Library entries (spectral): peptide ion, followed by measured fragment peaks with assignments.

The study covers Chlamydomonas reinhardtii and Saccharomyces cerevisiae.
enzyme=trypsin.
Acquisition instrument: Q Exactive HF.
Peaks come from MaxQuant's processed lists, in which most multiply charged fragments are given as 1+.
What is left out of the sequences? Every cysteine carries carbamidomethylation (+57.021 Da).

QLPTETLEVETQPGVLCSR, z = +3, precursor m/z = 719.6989
155.0819 3 int PG
173.1291 2
175.1190 4 y1
178.0537 5
183.1137 2
195.0765 3
197.1290 5 int TL-H2O
199.1804 3
200.1397 4
201.1239 4 int EV-CO
210.0258 8
213.0873 5
214.1552 8 a2
215.1397 2 int TL
223.1561 2
223.3376 4
224.1400 2 b2-H2O
226.1554 2
228.1347 4
229.1176 4 int EV
230.1138 4 int TQ
242.1503 4 b2
244.1655 5
251.1499 4
310.1402 2 int PTE-H2O
312.1558 2
328.1503 2 int PTE
411.1840 3
422.1807 4 y3
429.1974 3 int PTET
485.2845 2
524.2699 2
535.2695 11 y4
542.2794 2 int PTETL
634.3310 4 y5
635.3157 3
653.3193 5 b6-NH3
670.3430 2 b6
671.3266 8 int PTETLE
691.3572 10 y6
701.4510 2
717.3435 2
748.3893 2
770.3973 3 y7-H2O
771.3829 4 y7-NH3
776.4066 3
783.4157 3
788.4078 100 y7
814.5433 2
894.4595 8 b8-H2O
898.4509 2 y8-H2O
899.4429 5 y8-NH3
912.4662 12 b8
916.4661 9 y8
943.5938 3
1011.5346 3 b9
1017.5135 8 y9
1098.5055 3
1128.5354 3 y10-H2O
1146.5573 4 y10
1333.6935 5
1439.7191 11
1484.7974 6
1583.8429 6
Chance of being right: 99%

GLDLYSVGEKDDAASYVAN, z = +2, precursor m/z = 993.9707
137.0790 16
143.1182 23 a2
147.1125 12
153.0045 21
171.1123 43 b2
175.1197 34
178.0539 48
187.0718 41 y2-NH3
199.1816 12
201.1237 18
204.0984 71 y2
210.0255 64
212.1051 14
215.1399 11
223.1077 19
235.1449 26
249.1596 12
251.1024 30
263.1390 19
286.1387 100 b3
303.1640 15 y3
350.1718 18 int YSV
371.2283 20 a4
373.1733 12 int EKD
399.2249 24 b4
404.1815 15
421.2059 15 int ASYV
437.2040 16
449.2010 29 y4-NH3
454.2275 20
485.2819 22
501.2303 19
517.2656 19
534.2920 16 a5
550.2857 11
562.2869 25 b5
567.3129 18
586.3293 37
614.2823 17
631.3077 16 b6-H2O
687.2964 49
730.3705 18 b7-H2O
748.3751 14 b7
752.8557 12 b15-NH3 2+
756.3164 16
774.3282 20
776.3975 27
802.3599 13
873.3958 40
937.3805 22
942.4154 13
960.4307 18
965.4183 14
1018.4428 15
1036.4622 45 y10-NH3
1113.6075 49
1123.4911 19
1223.5599 17
1294.5979 14
1394.7460 27
1434.6644 18 b14
1503.7010 84 b15-H2O
1505.6898 15
1521.7010 23 b15
Chance of being right: 99%